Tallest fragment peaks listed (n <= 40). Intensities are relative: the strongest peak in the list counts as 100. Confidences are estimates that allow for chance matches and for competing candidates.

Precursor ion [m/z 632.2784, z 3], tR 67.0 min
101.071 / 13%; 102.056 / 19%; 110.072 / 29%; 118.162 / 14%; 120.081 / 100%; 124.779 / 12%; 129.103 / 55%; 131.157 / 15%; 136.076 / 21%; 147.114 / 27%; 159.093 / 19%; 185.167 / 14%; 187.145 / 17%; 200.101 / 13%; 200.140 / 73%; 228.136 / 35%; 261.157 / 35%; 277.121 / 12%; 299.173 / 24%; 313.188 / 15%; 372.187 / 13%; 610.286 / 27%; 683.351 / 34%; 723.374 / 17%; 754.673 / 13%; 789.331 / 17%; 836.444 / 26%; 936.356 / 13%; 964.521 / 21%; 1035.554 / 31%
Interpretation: M(+15.99)EFHLDM(+15.99)FEFFQNK (probable)
Elemental formula: C87H119N19O25S2 | Theoretical neutral mass: 1893.8066 Da | Error: +3.6 ppm | Intensity explained: 46% | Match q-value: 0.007 | Species: Saccharomyces cerevisiae | Precursor neutral mass: 1893.813 Da
Fragment matches:
- y1, 147.11
- y2, 261.16
- y5, 683.35
- b6, 789.33
- b7, 936.36
- y1-H2O, 129.10
- y3-NH3, 372.19
- Q immonium, 101.07
- E immonium, 102.06
- H immonium, 110.07
- F immonium, 120.08

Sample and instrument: The sample derives from Saccharomyces cerevisiae. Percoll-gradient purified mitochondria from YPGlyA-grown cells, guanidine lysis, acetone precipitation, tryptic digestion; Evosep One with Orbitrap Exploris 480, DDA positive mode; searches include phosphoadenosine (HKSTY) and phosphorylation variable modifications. The sample: material: mitochondria; genotype: fmp40 deletion; method: Orbitrap Exploris 480, DDA positive mode. Digestion was done with trypsin. Peptide fragmentation: HCD.